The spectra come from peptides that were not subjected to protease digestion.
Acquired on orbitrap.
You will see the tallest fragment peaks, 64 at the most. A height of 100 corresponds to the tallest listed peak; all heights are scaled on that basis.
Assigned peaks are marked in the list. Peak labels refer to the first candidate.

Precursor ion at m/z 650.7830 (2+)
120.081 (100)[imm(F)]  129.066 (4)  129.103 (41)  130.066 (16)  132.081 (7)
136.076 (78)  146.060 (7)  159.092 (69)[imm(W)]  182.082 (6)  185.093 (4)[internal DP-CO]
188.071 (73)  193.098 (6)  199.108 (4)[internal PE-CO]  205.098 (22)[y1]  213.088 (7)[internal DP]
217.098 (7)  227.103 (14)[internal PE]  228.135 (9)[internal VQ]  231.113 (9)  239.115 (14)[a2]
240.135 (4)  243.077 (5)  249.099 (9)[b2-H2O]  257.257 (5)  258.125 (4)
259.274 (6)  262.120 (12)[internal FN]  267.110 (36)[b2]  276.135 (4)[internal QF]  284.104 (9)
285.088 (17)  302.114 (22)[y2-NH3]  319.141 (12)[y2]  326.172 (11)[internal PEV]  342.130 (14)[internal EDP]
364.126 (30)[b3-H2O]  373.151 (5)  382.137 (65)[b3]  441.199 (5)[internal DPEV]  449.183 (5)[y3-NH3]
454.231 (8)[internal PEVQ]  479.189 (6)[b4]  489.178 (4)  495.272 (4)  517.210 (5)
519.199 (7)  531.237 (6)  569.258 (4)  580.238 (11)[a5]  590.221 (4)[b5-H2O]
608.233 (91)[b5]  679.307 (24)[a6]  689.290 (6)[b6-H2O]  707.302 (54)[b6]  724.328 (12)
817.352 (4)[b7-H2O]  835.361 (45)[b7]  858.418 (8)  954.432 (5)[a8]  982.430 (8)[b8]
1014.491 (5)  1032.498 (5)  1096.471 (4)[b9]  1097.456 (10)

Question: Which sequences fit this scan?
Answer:
  HEDPEVQFNW - 0.99

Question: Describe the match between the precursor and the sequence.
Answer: Calculated m/z: 650.7833; error: -0.4 ppm.